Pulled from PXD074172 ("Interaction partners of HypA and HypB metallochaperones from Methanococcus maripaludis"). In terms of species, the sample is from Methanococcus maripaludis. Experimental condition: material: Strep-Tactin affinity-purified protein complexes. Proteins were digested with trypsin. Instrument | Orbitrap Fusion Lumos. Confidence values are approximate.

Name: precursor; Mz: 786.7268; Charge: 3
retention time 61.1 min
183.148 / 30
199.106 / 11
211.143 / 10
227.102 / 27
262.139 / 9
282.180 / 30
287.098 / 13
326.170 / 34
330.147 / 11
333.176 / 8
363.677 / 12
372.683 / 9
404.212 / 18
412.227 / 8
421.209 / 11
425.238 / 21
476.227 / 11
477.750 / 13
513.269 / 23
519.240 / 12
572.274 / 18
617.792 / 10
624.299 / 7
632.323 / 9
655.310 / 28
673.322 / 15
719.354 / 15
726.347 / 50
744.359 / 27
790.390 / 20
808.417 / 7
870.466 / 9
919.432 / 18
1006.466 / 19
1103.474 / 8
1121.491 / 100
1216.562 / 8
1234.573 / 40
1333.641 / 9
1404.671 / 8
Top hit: [Delta:H(2)C(2)]-EAVVM[Oxidation]TAPIAVLDSEASLDAADK
Reliability: probable
Calculated monoisotopic mass: 2357.1672 Da | Intensity explained: 82% | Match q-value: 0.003 | Measured neutral mass: 2357.159 Da
Peak annotations: 262.139 [y2], 333.176 [y3], 404.212 [y4], 519.240 [y5], 632.323 [y6], 719.354 [y7], 790.390 [y8], 919.432 [y9], 1006.466 [y10], 1121.491 [y11], 1234.573 [y12], 617.792 [y12++], 1333.641 [y13], 1404.671 [y14], 227.102 [b2], 326.170 [b3], 425.238 [b4], 572.274 [b5], 673.322 [b6], 744.359 [b7], 1103.474 [y11-H2O], 1216.562 [y12-H2O], 655.310 [b6-H2O], 726.347 [b7-H2O], 199.106 [a2], 183.148 [int. PI-CO], 211.143 [int. PI], 282.180 [int. API]